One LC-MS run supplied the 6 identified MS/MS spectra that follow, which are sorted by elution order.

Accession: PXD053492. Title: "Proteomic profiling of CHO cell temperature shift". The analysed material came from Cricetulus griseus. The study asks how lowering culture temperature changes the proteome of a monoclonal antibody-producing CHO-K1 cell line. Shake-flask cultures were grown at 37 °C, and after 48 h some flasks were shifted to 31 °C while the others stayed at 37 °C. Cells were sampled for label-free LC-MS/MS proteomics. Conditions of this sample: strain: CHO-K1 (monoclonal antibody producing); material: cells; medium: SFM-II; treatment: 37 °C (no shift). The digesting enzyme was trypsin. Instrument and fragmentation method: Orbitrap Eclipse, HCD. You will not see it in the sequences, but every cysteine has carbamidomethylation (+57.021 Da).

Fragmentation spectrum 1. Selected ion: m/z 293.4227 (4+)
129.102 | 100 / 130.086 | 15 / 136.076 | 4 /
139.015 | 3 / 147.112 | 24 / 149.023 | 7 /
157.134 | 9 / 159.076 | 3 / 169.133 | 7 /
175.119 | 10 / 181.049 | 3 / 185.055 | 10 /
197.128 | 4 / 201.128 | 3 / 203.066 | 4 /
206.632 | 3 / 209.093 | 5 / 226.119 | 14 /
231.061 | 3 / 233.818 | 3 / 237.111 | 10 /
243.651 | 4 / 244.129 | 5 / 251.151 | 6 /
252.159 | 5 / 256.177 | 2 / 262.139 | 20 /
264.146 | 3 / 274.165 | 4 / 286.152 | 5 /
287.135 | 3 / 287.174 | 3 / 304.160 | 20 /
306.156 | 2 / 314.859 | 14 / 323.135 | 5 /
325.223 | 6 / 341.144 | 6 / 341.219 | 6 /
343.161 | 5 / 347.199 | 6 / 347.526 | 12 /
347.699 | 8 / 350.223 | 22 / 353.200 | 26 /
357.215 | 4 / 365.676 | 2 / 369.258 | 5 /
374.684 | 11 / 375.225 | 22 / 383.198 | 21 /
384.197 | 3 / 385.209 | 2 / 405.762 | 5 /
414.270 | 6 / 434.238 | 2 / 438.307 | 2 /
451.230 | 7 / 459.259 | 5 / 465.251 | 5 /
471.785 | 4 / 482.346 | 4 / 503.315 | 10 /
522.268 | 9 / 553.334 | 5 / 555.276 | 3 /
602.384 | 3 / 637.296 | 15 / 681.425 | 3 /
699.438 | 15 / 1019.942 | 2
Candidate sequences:
* IDDKPVKIDK, 99%
Calculated monoisotopic mass: 1169.6656 Da
Interpreted peaks: 129.102 [y1-H2O], 353.200 [y9^3], 147.112 [y1], 375.225 [y3], 350.223 [y6^2], 262.139 [y2], 699.438 [y6], 130.086 [y1-NH3], 314.859 [y8^3], 503.315 [y4], 414.270 [y7^2], 325.223 [internal KPV], 341.219 [y6-H2O^2], 244.129 [y2-H2O], 553.334 [internal PVKID], 252.159 [y4^2], 405.762 [y7-NH3^2], 471.785 [y8^2], 243.651 [y4-NH3^2], 357.215 [y3-H2O], 602.384 [y5], 681.425 [y6-H2O], 233.818 [y6^3], 438.307 [internal PVKI]

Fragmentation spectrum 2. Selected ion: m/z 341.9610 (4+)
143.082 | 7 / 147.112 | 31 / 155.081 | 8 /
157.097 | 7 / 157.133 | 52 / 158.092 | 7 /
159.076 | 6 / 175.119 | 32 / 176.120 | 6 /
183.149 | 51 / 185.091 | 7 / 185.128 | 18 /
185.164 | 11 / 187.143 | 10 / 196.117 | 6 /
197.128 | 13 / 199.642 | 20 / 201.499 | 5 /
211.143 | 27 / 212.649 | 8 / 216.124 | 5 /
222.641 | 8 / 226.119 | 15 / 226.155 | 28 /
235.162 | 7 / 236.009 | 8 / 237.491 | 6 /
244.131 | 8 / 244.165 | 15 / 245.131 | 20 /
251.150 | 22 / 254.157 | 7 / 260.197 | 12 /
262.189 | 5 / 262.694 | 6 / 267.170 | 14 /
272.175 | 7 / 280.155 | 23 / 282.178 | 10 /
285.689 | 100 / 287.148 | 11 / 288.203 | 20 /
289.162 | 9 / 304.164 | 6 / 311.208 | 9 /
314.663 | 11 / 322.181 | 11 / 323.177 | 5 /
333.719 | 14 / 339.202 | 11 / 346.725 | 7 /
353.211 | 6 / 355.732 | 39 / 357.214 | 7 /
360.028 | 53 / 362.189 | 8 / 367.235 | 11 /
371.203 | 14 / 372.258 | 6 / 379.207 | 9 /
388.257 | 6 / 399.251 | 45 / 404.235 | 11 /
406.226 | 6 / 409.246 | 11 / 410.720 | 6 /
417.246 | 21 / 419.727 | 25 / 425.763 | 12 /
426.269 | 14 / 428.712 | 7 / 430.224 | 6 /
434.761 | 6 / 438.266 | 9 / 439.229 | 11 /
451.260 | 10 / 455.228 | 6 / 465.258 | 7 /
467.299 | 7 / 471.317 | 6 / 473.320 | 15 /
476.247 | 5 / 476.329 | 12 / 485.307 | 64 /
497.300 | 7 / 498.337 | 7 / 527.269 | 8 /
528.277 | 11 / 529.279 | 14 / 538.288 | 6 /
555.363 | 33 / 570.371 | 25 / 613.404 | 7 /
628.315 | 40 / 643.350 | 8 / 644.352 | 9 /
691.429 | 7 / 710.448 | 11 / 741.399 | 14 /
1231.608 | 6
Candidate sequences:
* SKPLAASPKPGALK, 99%
Calculated monoisotopic mass: 1363.8187 Da
Interpreted peaks: 485.307 [y5], 399.251 [y8^2], 355.732 [y7^2], 147.112 [y1], 426.269 [b4], 260.197 [y2], 425.763 [y9-H2O^2], 710.448 [y7], 409.246 [b4-NH3], 613.404 [y6], 497.300 [b5], 157.097 [b3^2], 434.761 [y9^2], 388.257 [y4], 237.491 [y7^3]

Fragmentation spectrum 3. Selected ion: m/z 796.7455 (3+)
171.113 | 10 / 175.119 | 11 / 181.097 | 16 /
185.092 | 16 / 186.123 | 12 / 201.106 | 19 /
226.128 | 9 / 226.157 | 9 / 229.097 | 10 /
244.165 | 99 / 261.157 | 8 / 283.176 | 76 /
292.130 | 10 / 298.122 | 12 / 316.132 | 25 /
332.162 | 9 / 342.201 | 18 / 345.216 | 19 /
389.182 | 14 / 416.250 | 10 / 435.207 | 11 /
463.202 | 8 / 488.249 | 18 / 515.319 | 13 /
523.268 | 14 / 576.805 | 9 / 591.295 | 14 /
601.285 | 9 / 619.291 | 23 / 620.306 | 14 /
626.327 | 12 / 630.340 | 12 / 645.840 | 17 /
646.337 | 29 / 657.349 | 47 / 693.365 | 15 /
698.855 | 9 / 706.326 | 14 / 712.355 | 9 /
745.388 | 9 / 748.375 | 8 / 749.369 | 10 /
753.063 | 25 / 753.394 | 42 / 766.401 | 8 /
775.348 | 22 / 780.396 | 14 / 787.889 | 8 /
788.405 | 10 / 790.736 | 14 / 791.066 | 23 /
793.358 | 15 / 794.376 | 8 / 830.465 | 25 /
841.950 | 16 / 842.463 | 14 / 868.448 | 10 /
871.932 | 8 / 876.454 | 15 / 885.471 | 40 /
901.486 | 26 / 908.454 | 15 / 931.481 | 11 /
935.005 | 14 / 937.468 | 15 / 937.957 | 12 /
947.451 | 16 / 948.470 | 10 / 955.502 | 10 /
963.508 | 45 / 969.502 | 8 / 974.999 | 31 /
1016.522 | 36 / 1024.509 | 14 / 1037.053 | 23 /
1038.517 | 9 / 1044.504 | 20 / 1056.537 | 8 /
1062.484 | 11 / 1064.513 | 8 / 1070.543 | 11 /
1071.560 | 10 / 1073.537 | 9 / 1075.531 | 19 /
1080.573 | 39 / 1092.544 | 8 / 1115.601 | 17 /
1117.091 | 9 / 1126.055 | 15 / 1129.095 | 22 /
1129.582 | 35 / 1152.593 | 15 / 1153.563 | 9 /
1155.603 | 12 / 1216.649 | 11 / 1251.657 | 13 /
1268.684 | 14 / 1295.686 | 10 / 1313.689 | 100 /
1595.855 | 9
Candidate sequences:
* MPSFGVSAP[+15.9949]GKPTVDASLEVASPK, 90%
Calculated monoisotopic mass: 2387.2043 Da
Source protein: Protein AHNAK2 isoform X2 (Ahnak2, A0A9J7FZR3)
Species: Cricetulus griseus
Interpreted peaks: 1313.689 [y13], 244.165 [y2], 283.176 [internal GKP], 657.349 [y13^2], 963.508 [y20^2], 753.394 [y23^3 M+1], 885.471 [y18^2], 1080.573 [y22^2], 1016.522 [y10], 901.486 [y9], 316.132 [b3], 830.465 [y8], 753.063 [y23^3], 619.291 [b6], 791.066 [precursor-NH3^3], 1037.053 [y21^2], 1129.095 [y23^2], 201.106 [a2], 1075.531 [b11], 488.249 [internal PSFGV], 342.201 [internal LEV], 1115.601 [y11], 841.950 [y17^2], 185.092 [internal PS], 876.454 [y18-H2O^2], 935.005 [y19^2], 389.182 [internal PSFG], 790.736 [precursor-H2O^3], 706.326 [b7], 591.295 [a6], 298.122 [b3-H2O], 630.340 [y6], 186.123 [internal GK], 1216.649 [y12], 435.207 [a4], 1295.686 [y13-H2O], 171.113 [internal VA], 292.130 [internal SFG], 1071.560 [y22-H2O^2], 229.097 [b2], 226.157 [y2-H2O], 332.162 [internal PSF], 601.285 [b6-H2O], 1064.513 [b22-NH3^2], 463.202 [b4]

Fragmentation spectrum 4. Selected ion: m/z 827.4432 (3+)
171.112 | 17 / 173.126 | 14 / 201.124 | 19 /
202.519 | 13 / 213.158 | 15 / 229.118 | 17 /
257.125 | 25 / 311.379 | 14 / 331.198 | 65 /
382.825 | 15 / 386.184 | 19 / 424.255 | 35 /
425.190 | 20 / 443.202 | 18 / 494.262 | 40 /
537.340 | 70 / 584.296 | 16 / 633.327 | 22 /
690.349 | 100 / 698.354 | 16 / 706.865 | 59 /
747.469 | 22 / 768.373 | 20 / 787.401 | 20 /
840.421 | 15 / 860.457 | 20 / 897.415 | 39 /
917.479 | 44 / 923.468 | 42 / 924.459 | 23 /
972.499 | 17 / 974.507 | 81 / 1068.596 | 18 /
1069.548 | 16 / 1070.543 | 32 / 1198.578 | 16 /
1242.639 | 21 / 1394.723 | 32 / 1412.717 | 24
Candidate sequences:
* PVGGLLPLFSSPGGGGLGGGLGGGLSGSR, 90%
Calculated monoisotopic mass: 2479.3183 Da
Source protein: alpha-1,2-Mannosidase (Man1a1, A0A9J7FI07)
Protein positions: 93-121
Species: Cricetulus griseus
Interpreted peaks: 690.349 [y8], 974.507 [y12], 537.340 [b6], 706.865 [y18^2], 917.479 [y11], 424.255 [b5], 1070.543 [y13-NH3], 1394.723 [y18-H2O], 1412.717 [y18], 747.469 [b8], 633.327 [y7], 860.457 [y10], 201.124 [internal LS], 1068.596 [b11], 972.499 [y23^2], 171.112 [internal GL], 698.354 [y18-NH3^2], 173.126 [internal LS-CO]

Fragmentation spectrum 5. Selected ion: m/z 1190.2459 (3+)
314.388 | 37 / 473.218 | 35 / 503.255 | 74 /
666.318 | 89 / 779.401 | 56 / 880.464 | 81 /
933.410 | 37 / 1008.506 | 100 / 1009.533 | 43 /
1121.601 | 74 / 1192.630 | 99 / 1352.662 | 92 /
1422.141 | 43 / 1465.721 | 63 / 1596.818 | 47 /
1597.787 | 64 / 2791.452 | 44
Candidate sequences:
* GM[+15.9949]VWNTDLVETLELQNLMLCALQTIYGAEAR, 85%
Calculated monoisotopic mass: 3567.7412 Da
Interpreted peaks: 1008.506 [y9], 1192.630 [y11], 1352.662 [y12], 666.318 [y6], 503.255 [y5], 1121.601 [y10], 779.401 [y7], 933.410 [b8], 473.218 [internal CALQ]

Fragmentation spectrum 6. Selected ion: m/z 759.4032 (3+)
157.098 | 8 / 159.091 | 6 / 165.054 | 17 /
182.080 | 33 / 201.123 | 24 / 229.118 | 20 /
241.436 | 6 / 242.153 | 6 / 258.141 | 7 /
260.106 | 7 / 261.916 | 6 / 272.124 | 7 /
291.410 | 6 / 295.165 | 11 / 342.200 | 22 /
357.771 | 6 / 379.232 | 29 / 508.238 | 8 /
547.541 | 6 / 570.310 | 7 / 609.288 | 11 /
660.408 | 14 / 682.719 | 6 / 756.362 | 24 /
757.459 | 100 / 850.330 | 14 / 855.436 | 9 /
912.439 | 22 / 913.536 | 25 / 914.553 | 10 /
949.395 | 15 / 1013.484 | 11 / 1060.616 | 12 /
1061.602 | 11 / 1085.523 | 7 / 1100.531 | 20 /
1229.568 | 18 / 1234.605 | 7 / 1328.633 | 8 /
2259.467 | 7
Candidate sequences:
* DLLLDLMGDVMFGVPSVIVSR, 90%
Calculated monoisotopic mass: 2275.1956 Da
Interpreted peaks: 757.459 [y7], 379.232 [y7^2], 913.536 [y9], 201.123 [a2], 342.200 [b3], 229.118 [b2], 660.408 [y6], 1060.616 [y10], 157.098 [internal GV], 570.310 [b5], 272.124 [internal GDV]